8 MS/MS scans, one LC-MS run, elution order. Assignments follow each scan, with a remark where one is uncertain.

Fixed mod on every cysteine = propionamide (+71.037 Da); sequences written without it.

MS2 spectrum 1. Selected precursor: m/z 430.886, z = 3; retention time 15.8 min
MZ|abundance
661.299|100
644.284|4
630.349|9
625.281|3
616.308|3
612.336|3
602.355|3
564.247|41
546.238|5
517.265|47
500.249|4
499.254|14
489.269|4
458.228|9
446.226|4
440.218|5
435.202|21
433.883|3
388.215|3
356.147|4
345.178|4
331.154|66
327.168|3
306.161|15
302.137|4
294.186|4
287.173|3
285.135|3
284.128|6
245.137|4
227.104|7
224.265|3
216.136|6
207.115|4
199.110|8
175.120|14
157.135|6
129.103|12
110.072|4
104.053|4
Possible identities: no reliable match
Observed mass: 1289.636 Da

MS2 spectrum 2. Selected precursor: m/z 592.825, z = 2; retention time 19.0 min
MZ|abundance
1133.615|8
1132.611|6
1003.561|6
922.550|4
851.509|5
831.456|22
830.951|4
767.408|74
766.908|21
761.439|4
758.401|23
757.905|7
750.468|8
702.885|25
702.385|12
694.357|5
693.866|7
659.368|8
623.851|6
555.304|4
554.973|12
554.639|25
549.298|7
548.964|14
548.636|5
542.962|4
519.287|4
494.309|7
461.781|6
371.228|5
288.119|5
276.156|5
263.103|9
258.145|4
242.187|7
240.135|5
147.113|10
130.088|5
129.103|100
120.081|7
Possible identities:
#1 FDATGAKPHLK: highly likely
PTMs: none
Formula: C54H85N15O15
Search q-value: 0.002
Observed mass: 1183.635 Da
Order not fixed by the main ion series: G5-K7, P8-L10
What each peak is: F immonium at 120.081 | y1-H2O+ at 129.103 | y1-NH3+ at 130.088 | y1+ at 147.113 | y2-H2O+ at 242.187 | b2+ at 263.103 | y9++ at 461.781 | y4+ at 494.309 | y10++ at 519.287 | y7+ at 750.468 | y8+ at 851.509 | y9+ at 922.550

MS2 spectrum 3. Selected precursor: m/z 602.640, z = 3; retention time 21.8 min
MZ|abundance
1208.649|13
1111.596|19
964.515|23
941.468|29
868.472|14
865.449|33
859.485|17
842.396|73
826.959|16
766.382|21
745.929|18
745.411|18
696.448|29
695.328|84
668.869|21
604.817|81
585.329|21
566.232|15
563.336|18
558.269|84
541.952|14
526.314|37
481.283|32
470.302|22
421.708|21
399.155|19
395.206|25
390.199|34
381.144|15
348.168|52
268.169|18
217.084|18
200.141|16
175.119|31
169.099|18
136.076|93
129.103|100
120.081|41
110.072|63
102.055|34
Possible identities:
#1 EAS[Dehydrated]EAKPAVVFHYGYR: less likely
#2 E[Dehydrated]ASEAKPAVVFHYGYR: less likely
#3 EASE[Dehydrated]AKPAVVFHYGYR: less likely
Too few site-determining ions to place the modification firmly.
Observed mass: 1804.898 Da
What each peak is (best match): a1+ at 102.055 | H immonium at 110.072 | F immonium at 120.081 | Y immonium at 136.076 | int PA at 169.099 | y1+ at 175.119 | int AK at 200.141 | int PAV at 268.169 | b7++ at 348.168 | b4-H2O+ at 381.144 | y3+ at 395.206 | b4+ at 399.155 | y6++ at 421.708 | y4+ at 558.269 | y10++ at 604.817 | y11++ at 668.869 | b7+ at 695.328 | b8+ at 766.382 | y6+ at 842.396 | b9+ at 865.449 | y7+ at 941.468 | b10+ at 964.515 | b11+ at 1111.596 | y10+ at 1208.649

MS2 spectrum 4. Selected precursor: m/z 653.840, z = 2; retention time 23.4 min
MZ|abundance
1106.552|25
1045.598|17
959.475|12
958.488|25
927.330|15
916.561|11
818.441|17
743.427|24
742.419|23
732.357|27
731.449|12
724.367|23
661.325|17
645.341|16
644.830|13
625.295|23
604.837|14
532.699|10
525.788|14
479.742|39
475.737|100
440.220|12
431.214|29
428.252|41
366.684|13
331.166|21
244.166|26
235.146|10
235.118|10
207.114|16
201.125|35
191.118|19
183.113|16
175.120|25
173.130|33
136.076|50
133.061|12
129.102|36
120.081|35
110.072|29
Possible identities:
#1 VTFPHVAESYR as its M+1 isotope: almost certain
PTMs: none
Formula: C60H88N16O17
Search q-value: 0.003
Observed mass: 1305.665 Da (M+1 peak)
Order not fixed by the main ion series: V1-T2, A7-Y10
What each peak is: H immonium at 110.072 | F immonium at 120.081 | Y immonium at 136.076 | a2+ at 173.130 | y1+ at 175.120 | b2-H2O+ at 183.113 | b2+ at 201.125 | int PH at 235.118 | y7++ at 431.214 | b9-H2O++ at 475.737 | y8++ at 479.742 | y5+ at 625.295 | prec-NH3++ at 644.830 | y6+ at 724.367 | y8+ at 958.488

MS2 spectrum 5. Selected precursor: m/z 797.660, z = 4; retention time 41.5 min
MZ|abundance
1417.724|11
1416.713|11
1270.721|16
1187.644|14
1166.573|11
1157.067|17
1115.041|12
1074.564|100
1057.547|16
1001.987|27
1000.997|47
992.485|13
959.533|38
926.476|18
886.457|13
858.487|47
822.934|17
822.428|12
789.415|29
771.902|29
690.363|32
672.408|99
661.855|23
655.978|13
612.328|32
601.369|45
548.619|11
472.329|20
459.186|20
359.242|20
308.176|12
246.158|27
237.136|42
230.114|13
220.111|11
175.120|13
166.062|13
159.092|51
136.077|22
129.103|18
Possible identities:
#1 VHASSGTTGKPTVVGYTQNDIN[Deamidated]TWAELIAR: almost certain
PTMs: deamidation on N22
Formula: C139H219N39O47
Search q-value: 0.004
Observed mass: 3186.611 Da
Order not fixed by the main ion series: V1-H2, S4-K10, P11-V13, N19-D20
What each peak is: Y immonium at 136.077 | W immonium at 159.092 | y1+ at 175.120 | int TQ at 230.114 | b2+ at 237.136 | y2+ at 246.158 | b3+ at 308.176 | y3+ at 359.242 | int TQND at 459.186 | y4+ at 472.329 | b17+++ at 548.619 | y5+ at 601.369 | b13++ at 612.328 | b14++ at 661.855 | y6+ at 672.408 | b15++ at 690.363 | b16++ at 771.902 | b17++ at 822.428 | b17++ isotope at 822.934 | y7+ at 858.487 | b18++ at 886.457 | b10+ at 926.476 | y8+ at 959.533 | b20-NH3++ at 992.485 | b20++ at 1000.997 | b21++ at 1057.547 | y9+ at 1074.564 | b22++ at 1115.041 | b23-NH3++ at 1157.067 | y10+ at 1187.644 | y12+ at 1416.713 | y12+ isotope at 1417.724

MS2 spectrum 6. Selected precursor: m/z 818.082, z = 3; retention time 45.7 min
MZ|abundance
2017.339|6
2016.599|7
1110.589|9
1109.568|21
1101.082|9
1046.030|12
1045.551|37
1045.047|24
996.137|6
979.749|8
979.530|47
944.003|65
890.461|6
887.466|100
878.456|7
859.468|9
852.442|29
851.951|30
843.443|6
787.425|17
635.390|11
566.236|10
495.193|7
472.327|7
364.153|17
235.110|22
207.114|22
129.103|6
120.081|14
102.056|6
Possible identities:
#1 SFEMAIAETGTLVQDATEINRR: highly likely
PTMs: none
Formula: C103H170N30O37S
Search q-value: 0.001
Observed mass: 2451.224 Da
Order not fixed by the main ion series: S1-F2, T9-D15, A16-R22
What each peak is: E immonium at 102.056 | F immonium at 120.081 | a2+ at 207.114 | b2+ at 235.110 | b3+ at 364.153 | b4+ at 495.193 | b5+ at 566.236 | y14++ at 787.425 | y15-NH3++ at 843.443 | y15++ at 851.951 | y7+ at 859.468 | y16-H2O++ at 878.456 | y16++ at 887.466 | y17++ at 944.003 | y18++ at 979.530 | y19++ at 1045.047 | y19++ isotope at 1045.551 | y20++ at 1109.568

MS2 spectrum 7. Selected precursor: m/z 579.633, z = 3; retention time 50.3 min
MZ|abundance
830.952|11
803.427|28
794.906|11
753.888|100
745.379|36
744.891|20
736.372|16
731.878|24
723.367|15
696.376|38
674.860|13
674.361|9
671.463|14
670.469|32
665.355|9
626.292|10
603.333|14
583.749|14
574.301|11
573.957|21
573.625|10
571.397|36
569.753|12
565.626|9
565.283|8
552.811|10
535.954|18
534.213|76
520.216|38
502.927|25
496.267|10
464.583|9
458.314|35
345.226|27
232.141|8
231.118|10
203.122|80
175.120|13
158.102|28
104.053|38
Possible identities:
#1 MVDWTIPGEVLILGR with a calcium ion in place of two protons (+37.947 Da) (unlocalised): highly likely
Observed mass: 1735.877 Da
What each peak is: M immonium at 104.053 | y1+ at 175.120 | a2+ at 203.122 | b2+ at 231.118 | y2+ at 232.141 | y3+ at 345.226 | y4+ at 458.314 | y12+++ at 464.583 | y9++ at 496.267 | y13+++ at 502.927 | y14+++ at 535.954 | y10++ at 552.811 | y5+ at 571.397 | prec-H2O+++ at 573.625 | prec-NH3+++ at 573.957 | y11++ at 603.333 | y6+ at 670.469 | y12++ at 696.376 | y13-H2O++ at 744.891 | y13-NH3++ at 745.379 | y13++ at 753.888 | y14-NH3++ at 794.906 | y14++ at 803.427

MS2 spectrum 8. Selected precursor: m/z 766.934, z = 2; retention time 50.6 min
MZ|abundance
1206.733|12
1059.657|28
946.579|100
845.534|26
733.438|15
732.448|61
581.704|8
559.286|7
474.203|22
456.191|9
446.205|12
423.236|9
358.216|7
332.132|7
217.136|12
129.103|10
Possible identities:
#1 DGGPFITLPLVFTR: highly likely
PTMs: none
Formula: C73H113N17O19
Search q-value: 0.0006
Observed mass: 1531.853 Da
Order not fixed by the main ion series: D1-P4, P9-V11, F12-R14
What each peak is: int PFI at 358.216 | y3+ at 423.236 | a5+ at 446.205 | b5-H2O+ at 456.191 | b5+ at 474.203 | y6+ at 732.448 | y7+ at 845.534 | y8+ at 946.579 | y9+ at 1059.657 | y10+ at 1206.733

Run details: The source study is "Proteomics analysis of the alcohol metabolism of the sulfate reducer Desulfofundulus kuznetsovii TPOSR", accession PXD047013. The sample is from Desulfofundulus sp. TPOSR. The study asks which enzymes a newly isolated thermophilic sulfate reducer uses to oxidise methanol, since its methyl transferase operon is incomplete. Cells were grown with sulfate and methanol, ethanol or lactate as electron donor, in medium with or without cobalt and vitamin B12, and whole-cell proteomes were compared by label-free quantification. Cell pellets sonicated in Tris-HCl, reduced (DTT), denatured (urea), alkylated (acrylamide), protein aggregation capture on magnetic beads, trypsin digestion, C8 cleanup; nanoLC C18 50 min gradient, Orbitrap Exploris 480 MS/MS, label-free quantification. Protein digestion was performed with trypsin. Precursors were fragmented using HCD; instrument: Orbitrap Exploris 480.